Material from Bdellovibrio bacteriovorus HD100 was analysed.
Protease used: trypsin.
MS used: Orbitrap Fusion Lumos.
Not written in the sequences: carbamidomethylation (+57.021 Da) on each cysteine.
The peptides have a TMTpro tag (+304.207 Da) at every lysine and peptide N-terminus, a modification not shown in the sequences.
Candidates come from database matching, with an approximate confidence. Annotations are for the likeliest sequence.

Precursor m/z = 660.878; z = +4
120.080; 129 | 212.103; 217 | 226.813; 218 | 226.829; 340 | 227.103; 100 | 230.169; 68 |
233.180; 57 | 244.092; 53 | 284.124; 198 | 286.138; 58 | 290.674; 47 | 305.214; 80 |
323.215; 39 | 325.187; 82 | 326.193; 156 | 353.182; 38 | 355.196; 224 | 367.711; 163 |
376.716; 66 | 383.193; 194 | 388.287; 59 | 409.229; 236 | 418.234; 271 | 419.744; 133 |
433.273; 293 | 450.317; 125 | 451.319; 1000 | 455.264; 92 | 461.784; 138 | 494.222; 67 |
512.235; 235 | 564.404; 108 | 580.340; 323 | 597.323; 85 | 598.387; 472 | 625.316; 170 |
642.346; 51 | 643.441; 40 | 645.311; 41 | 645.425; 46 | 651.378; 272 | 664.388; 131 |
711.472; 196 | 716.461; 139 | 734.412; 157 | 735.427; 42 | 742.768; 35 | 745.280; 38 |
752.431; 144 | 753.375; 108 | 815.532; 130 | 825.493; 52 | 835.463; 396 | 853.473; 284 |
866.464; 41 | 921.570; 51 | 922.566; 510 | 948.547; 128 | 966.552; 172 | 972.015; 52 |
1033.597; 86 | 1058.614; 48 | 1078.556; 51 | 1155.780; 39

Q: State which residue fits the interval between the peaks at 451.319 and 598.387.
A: The residue mass of phenylalanine (F) is 147.068, which matches the gap of 147.068.

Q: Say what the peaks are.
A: Imm-F 120.080; PN internal 212.103; PE internal 227.103; PEG internal 284.124; EGV internal 286.138; cleaved tag 305.214; PNL internal 325.187; PEGV internal 383.193; b1 433.273; y1 451.319; y5^2 461.784; PEGVE internal 512.235; b2 580.340; y2 598.387; PEGVEL internal 625.316; b3 651.378; y3 711.472; b4-H2O 734.412; b4 752.431; b5-H2O 835.463; b5 853.473; y5 922.566; b6-H2O 948.547; b6 966.552; y6-NH3 1033.597

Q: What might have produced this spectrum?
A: QFATTLPEGVELQPNLFK
Probability: 99%
Could also be: none

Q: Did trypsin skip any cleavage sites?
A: Missed sites: 0.

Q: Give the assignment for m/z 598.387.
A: The m/z 598.387 peak is y2, meaning the last 2 residues (FK), charge 1+.